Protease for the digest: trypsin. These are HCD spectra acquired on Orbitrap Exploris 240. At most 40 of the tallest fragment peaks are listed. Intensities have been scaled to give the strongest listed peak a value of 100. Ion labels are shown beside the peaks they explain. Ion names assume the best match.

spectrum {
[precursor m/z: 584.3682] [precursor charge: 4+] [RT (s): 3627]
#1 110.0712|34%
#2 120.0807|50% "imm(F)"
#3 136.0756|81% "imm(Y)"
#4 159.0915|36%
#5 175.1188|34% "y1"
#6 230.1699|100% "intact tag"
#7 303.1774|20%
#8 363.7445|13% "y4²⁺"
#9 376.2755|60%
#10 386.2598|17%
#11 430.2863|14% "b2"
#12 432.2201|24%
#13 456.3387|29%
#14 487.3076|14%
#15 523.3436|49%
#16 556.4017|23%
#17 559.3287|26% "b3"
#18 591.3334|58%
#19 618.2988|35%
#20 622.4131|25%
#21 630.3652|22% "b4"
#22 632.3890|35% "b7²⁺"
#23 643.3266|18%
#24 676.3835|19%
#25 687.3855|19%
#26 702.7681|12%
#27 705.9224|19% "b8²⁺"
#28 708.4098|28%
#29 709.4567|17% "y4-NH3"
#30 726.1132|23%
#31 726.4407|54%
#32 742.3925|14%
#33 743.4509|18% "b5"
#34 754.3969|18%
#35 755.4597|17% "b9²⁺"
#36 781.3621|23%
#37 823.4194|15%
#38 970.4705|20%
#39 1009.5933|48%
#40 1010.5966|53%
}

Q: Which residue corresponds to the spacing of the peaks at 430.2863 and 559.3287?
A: They sit 129.0424 apart, and that matches glutamate (E) (residue mass 129.0426).

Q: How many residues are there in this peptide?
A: Peptide length = 14 residues.

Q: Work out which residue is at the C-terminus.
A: Arginine (R)

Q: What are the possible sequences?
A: {"[TMT6plex]-TVEALYK[TMT6plex]FVVPK[TMT6plex]PR": 0.99}

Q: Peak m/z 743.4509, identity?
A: m/z 743.4509 is identified as b5, representing the first 5 residues (TVEAL), charge 1+.